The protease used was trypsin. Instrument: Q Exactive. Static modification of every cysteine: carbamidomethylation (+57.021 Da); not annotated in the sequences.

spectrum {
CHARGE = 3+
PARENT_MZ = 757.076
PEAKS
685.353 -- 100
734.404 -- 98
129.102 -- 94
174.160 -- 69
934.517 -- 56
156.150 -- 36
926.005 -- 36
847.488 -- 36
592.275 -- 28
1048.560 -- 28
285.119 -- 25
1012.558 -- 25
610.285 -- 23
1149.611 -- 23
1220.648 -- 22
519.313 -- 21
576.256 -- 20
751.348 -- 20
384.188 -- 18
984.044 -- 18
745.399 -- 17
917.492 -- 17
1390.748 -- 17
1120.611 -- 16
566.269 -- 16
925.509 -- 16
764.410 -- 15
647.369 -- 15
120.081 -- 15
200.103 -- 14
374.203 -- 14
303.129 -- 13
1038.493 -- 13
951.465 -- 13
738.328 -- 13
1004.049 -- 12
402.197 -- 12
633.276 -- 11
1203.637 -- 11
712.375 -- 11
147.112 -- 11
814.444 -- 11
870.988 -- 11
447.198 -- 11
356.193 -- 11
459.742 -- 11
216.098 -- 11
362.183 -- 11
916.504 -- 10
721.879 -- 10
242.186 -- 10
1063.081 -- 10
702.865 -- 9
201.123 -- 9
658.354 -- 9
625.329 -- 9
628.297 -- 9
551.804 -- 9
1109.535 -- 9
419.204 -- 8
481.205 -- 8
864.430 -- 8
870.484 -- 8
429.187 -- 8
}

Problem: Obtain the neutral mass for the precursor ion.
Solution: 2268.206 Da, i.e. (m/z − 1.00728) × 3.

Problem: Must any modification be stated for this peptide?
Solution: None.

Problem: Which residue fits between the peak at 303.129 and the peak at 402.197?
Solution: It works out to 99.068, which fits valine (V) (residue mass 99.068).

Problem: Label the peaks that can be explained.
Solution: 147.112 [y1 +K], 519.313 [y5], 647.369 [y6 +Q], 734.404 [y7 +S], 847.488 [y8 +L], 934.517 [y9 +S], 1048.560 [y10 +N], 1149.611 [y11 +T], 1220.648 [y12 +A], 1390.748 [y14 +GL], 764.410 [y15 2+ +H], 870.484 [y17 2+ +IV], 984.044 [y19 2+ +VQ], 1012.558 [y20 2+ +G], 1063.081 [y21 2+ +T], 303.129 [b4], 402.197 [b5 +V], 1120.611 [b12], 129.102 [y1-H2O], 242.186 [y2-H2O], 916.504 [y9-H2O], 917.492 [y9-NH3], 925.509 [y18-H2O 2+], 926.005 [y18-NH3 2+], 1004.049 [y20-NH3 2+], 285.119 [b4-H2O], 384.188 [b5-H2O], 625.329 [b7-H2O], 459.742 [b10-H2O 2+], 551.804 [b12-H2O 2+], 1203.637 [b13-H2O], 702.865 [b15-H2O 2+], 374.203 [a5], 201.123 [SL internal], 216.098 [TN internal], 870.988 [y17 2+ M+1]

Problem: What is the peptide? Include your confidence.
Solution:
  SGTGVQIVHGLATNSLSQGTTIK: 0.99

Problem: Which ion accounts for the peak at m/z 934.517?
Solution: m/z 934.517 is identified as y9, representing the last 9 residues (SLSQGTTIK), charge 1+.

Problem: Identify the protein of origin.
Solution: Opaque-phase-specific protein OP4 (CPAR2_407280, G8BJW0, Candida parapsilosis), residues 78 to 100.

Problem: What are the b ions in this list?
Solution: b4, b5 and b12.

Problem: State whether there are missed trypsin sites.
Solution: No missed cleavages.